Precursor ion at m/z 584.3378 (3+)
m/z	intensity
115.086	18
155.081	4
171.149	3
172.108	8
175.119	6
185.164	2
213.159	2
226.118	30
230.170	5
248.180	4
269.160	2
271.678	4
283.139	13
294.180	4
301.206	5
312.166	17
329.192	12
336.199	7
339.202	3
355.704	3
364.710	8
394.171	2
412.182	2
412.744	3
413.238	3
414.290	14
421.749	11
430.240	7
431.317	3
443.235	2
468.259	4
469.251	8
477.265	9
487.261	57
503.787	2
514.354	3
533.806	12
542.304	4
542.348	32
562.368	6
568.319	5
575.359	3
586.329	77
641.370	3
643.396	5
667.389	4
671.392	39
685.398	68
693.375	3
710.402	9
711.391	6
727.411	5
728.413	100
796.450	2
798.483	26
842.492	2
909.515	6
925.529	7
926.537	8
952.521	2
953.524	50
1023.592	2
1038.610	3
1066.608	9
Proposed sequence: [TMT6plex]-ALQEGPQIVVGTPGR
Est. probability: 99%
Modifications: a TMT 6/10/11-plex tag on the N-terminus; Molecular formula: C74[13C]4H132N21[15N]O23; Theoretical neutral mass: 1749.9940 Da; Precursor error: -1.4 ppm; Explained intensity: 82%; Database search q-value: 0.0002; Protein's organism: Chaetomium thermophilum; Stretches of unproven order: P13-G14
Assigned peaks: internal-GP at 155.081, y1 at 175.119, internal-IV-CO at 185.164, internal-IV at 213.159, internal-PQ at 226.118, cleaved tag at 230.170, internal-GPQ at 283.139, b1 at 301.206, y3-NH3 at 312.166, y3 at 329.192, internal-PQI at 339.202, internal-QEGP at 412.182, b2 at 414.290, y4 at 430.240, y5-H2O at 469.251, y5 at 487.261, y10-NH3(2+) at 503.787, a3 at 514.354, b3 at 542.348, y6-H2O at 568.319, y6 at 586.329, a4 at 643.396, y7-H2O at 667.389, b4 at 671.392, y7 at 685.398, b5-H2O at 710.402, b5-NH3 at 711.391, b5 at 728.413, y8 at 798.483, y9-NH3 at 909.515, a7 at 925.529, y9 at 926.537, b7 at 953.524, y10 at 1023.592, a8 at 1038.610, b8 at 1066.608

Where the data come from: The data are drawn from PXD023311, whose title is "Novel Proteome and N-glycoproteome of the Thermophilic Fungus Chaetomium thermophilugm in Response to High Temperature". Sample from Thermochaetoides thermophila. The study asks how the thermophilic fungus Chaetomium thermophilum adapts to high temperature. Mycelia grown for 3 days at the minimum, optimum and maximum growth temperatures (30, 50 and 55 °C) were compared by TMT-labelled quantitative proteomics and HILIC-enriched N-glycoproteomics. Enzyme used for proteolysis: trypsin. Instrument used: Q Exactive Plus. Fragmentation used: HCD.